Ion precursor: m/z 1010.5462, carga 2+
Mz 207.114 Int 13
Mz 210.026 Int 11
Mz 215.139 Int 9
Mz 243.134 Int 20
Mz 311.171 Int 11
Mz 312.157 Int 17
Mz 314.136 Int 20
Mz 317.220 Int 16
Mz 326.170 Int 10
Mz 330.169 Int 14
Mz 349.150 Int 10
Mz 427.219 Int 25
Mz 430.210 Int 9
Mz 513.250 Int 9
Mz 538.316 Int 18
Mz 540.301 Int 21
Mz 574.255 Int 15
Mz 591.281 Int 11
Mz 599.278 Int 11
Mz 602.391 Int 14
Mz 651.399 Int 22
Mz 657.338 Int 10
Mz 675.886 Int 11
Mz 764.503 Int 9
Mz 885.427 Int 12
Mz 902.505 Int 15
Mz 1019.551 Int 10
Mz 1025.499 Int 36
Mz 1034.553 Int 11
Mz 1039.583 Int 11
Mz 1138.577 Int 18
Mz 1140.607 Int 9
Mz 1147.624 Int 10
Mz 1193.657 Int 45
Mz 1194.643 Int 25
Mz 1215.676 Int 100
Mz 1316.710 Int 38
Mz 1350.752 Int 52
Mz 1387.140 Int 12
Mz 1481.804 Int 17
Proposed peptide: LESFNLTPVNAQFIDAIK
Confidence in the match: 0.90
Next best: none
Chemical formula: C93H146N22O28 | Monoisotopic mass: 2019.0677 Da | Precursor mass error: +5.0 ppm | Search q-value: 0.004 | Measured neutral mass: 2019.078 Da
Explained peaks:
Mz 207.114 Int 13 unassigned
Mz 210.026 Int 11 unassigned
Mz 215.139 Int 9 a2
Mz 243.134 Int 20 b2
Mz 311.171 Int 11 internal-PVN
Mz 312.157 Int 17 b3-H2O
Mz 314.136 Int 20 unassigned
Mz 317.220 Int 16 unassigned
Mz 326.170 Int 10 unassigned
Mz 330.169 Int 14 b3
Mz 349.150 Int 10 internal-SFN
Mz 427.219 Int 25 unassigned
Mz 430.210 Int 9 unassigned
Mz 513.250 Int 9 unassigned
Mz 538.316 Int 18 unassigned
Mz 540.301 Int 21 unassigned
Mz 574.255 Int 15 b5-NH3
Mz 591.281 Int 11 b5
Mz 599.278 Int 11 unassigned
Mz 602.391 Int 14 unassigned
Mz 651.399 Int 22 unassigned
Mz 657.338 Int 10 internal-PVNAQF
Mz 675.886 Int 11 unassigned
Mz 764.503 Int 9 unassigned
Mz 885.427 Int 12 b8-NH3
Mz 902.505 Int 15 unassigned
Mz 1019.551 Int 10 y9
Mz 1025.499 Int 36 unassigned
Mz 1034.553 Int 11 unassigned
Mz 1039.583 Int 11 unassigned
Mz 1138.577 Int 18 unassigned
Mz 1140.607 Int 9 unassigned
Mz 1147.624 Int 10 unassigned
Mz 1193.657 Int 45 unassigned
Mz 1194.643 Int 25 unassigned
Mz 1215.676 Int 100 y11
Mz 1316.710 Int 38 y12
Mz 1350.752 Int 52 unassigned
Mz 1387.140 Int 12 unassigned
Mz 1481.804 Int 17 unassigned

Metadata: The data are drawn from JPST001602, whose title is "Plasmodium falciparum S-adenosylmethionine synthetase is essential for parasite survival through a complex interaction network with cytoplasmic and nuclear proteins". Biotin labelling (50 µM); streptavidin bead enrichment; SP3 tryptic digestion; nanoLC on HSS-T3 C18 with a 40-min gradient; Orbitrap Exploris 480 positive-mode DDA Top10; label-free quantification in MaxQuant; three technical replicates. Sample conditions: organism: Plasmodium falciparum; strain: NF54; extract: streptavidin pull-down of biotinylated proteins; method: nanoLC-MS/MS Orbitrap Exploris 480 DDA positive mode. The protease here was trypsin. The technique used to fragment the peptides was HCD.